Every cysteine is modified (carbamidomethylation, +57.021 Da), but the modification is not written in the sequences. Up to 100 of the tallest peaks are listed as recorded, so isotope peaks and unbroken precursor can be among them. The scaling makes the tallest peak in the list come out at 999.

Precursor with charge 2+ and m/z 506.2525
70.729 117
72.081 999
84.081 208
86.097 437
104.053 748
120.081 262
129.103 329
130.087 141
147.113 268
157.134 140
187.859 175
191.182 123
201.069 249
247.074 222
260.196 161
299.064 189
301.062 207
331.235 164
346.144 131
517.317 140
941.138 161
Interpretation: MDFTWALK
P(correct): 99%
Could also be: none close
Mods: none | Intensity explained: 55% | Cleavages seen: 5 of 7 | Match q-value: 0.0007 | From protein: Glycerol uptake facilitator protein (SP_1491, A0A0H2UQR5) | Protein positions: 1-8 | Neutral mass: 1010.490 Da | Order not fixed by the main ion series: M1-D2, F3-T4
What each peak is:
84.08	imm. K-NH3
86.10	imm. L/I
104.05	imm. M
120.08	imm. F
129.10	y1-H2O+
130.09	y1-NH3+
147.11	y1+
247.07	b2+
260.20	y2+
331.24	y3+
517.32	y4+

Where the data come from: The biological material was derived from Streptococcus pneumoniae TIGR4. Conditions of this sample: strain: TIGR4; material: purified 70S ribosome; genotype: wild type; extract: in-gel trypsin digest, three gel slices. Enzymatic digestion was performed using trypsin. Instrument | Q Exactive HF.